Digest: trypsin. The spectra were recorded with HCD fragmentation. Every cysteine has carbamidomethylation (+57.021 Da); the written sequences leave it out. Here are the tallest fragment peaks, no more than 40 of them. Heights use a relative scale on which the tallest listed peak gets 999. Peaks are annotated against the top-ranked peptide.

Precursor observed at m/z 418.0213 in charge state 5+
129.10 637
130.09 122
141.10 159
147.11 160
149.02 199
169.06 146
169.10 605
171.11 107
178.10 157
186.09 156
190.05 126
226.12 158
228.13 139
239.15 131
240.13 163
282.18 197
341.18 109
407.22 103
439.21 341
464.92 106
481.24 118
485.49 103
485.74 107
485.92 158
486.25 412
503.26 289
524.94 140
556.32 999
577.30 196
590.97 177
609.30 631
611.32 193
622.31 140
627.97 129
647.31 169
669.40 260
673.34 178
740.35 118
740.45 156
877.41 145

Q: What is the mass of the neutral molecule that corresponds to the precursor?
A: Neutral mass = 5 × (m/z − 1.00728) = 2085.070 Da.

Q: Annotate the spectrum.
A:
147.11,y1
611.32,y5
439.21,y7++
503.26,y8++
609.30,y10++
673.34,y11++
524.94,y13+++
171.11,b2
129.10,y1-H2O
130.09,y1-NH3
577.30,y10-CH4SO++
341.18,int. KPD

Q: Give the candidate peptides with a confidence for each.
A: IGQTNVQKPDKHEGFM(ox)LK
Est. probability: 99%